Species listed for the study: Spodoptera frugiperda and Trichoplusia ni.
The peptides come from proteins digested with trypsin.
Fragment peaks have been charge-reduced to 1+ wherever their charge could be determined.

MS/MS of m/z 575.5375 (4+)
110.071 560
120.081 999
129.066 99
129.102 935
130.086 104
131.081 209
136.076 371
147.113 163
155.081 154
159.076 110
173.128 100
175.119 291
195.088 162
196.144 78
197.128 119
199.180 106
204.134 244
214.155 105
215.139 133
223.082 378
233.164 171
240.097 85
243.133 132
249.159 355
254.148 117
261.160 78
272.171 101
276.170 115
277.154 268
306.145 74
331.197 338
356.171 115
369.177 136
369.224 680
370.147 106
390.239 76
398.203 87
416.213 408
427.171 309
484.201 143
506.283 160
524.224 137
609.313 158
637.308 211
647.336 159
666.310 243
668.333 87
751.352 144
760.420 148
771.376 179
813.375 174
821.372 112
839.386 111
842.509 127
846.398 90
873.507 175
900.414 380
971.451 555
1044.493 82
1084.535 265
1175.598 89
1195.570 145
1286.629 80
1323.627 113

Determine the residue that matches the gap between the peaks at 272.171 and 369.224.
The spacing of 97.053 matches proline (P), whose residue mass is 97.053.

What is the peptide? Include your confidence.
{"FKPGVDDSLQQIASFC[+57.0215]HPPR": "99%"}

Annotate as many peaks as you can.
y1+ +R 175.119 | y2+ +P 272.171 | y3+ +P 369.224 | y4+ +H 506.283 | y5+ +C[+57.0215] 666.310 | y6+ +F 813.375 | y7+ +S 900.414 | y8+ +A 971.451 | y9+ +I 1084.535 | b2+ +FK 276.170 | b8+ 846.398 | y10-NH3+ 1195.570 | y11-NH3+ 1323.627 | internal PGV 254.148 | internal ASF 306.145 | internal PGVD 369.177 | internal PGVDD 484.201 | immonium H 110.071 | immonium F 120.081

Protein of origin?
Kelch repeat and BTB domain-containing protein 2 (LOC118275473, A0A9R0DDH6, Spodoptera frugiperda), residues 478 to 497 (shared; other genes: 1).

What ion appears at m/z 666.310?
Identity of m/z 666.310: y5+ - the last 5 residues (CHPPR), charge 1+.

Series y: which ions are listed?
y1, y2, y3, y4, y5, y6, y7, y8 and y9.

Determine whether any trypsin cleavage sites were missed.
Missed cleavages: none.